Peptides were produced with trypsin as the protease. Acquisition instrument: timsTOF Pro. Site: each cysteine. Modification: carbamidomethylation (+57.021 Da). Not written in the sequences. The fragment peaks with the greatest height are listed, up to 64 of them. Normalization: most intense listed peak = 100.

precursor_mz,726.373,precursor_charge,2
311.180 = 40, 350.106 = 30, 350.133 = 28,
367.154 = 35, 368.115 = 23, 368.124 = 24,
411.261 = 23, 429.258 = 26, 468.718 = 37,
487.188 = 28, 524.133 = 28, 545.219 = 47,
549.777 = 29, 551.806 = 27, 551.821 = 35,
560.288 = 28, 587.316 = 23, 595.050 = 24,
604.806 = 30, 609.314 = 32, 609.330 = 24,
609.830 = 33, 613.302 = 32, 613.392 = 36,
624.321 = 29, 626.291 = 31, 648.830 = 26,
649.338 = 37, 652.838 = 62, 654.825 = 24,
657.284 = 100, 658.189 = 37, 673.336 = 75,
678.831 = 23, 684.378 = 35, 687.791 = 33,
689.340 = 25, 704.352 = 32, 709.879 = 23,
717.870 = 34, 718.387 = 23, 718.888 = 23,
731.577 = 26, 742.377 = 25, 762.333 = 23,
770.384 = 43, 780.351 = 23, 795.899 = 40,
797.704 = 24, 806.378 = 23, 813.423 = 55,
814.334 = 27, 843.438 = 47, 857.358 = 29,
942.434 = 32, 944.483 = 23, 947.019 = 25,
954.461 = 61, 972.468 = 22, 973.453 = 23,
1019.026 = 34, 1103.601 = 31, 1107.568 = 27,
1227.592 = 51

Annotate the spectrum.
{"b6": 657.284, "y12(2+)": 652.838, "b9-18": 954.461, "b7": 770.384, "y10(2+)": 551.821, "prec-17(2+)": 717.870, "y11(2+) iso1": 609.830, "b3": 350.133, "b4": 487.188, "y11(2+)": 609.330, "a9": 944.483, "b9": 972.468}

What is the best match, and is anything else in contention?
FSDHGLLTTVAYK - almost certain